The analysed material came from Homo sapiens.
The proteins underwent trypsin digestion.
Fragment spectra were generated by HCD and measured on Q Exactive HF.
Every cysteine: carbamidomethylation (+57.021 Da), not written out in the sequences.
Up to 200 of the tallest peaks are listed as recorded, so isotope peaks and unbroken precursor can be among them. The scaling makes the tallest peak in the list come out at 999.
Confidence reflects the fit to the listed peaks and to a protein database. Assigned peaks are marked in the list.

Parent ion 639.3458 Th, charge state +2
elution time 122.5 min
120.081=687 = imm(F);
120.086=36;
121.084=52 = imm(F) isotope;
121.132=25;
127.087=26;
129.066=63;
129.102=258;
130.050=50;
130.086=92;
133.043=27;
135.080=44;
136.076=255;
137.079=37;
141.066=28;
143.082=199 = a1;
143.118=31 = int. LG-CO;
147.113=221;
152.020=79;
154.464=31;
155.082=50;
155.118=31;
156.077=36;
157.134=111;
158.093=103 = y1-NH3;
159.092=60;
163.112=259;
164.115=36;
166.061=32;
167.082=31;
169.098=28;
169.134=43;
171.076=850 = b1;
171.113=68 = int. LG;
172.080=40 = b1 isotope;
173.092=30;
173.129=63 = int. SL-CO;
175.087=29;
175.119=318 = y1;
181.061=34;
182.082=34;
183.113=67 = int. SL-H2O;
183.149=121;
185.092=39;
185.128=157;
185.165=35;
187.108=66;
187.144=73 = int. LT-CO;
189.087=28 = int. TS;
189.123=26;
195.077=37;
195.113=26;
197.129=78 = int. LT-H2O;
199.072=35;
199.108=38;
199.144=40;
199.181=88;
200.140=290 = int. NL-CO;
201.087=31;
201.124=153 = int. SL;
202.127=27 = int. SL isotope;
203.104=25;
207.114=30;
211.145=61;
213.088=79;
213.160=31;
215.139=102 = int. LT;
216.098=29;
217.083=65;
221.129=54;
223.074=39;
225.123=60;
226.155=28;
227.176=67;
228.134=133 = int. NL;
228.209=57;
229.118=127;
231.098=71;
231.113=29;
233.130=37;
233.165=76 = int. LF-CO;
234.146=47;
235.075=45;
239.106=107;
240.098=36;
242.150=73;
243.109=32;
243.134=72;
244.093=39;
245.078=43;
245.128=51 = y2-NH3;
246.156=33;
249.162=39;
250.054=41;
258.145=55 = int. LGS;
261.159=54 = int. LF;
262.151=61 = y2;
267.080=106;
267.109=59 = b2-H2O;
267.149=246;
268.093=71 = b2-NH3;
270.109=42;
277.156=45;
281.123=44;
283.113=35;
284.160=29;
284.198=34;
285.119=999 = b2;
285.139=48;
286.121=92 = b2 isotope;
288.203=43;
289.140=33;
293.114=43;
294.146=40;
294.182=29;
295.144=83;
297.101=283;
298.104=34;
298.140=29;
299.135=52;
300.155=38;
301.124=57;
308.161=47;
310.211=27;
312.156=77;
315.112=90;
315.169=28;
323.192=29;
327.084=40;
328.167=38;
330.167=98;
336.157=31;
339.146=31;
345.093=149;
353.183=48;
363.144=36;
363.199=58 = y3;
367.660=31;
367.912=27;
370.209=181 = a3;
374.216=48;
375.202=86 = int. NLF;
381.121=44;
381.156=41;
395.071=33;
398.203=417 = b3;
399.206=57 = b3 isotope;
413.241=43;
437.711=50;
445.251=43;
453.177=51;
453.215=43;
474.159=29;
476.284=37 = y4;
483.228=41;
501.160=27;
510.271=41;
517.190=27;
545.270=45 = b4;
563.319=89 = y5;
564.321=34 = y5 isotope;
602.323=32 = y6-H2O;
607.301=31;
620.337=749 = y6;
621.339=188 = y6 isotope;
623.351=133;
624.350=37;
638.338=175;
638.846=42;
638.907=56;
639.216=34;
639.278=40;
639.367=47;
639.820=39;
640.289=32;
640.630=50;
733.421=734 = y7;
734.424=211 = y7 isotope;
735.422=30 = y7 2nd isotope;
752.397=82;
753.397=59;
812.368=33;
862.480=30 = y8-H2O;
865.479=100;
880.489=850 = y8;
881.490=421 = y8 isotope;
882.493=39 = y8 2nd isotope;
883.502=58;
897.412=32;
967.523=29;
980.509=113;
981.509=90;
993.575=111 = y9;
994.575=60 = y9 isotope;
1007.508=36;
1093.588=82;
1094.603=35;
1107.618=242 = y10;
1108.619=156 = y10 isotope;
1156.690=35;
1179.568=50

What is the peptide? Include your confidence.
[Acetyl]-QNLFLGSLTSR (90%)

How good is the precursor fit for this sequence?
Referenced to the computed m/z of 639.3461, the error is -0.4 ppm.

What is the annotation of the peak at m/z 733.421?
The ion y7 gives the peak at m/z 733.421; it corresponds to the last 7 residues (LGSLTSR), charge 1+.

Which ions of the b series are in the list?
b1, b2, b3 and b4.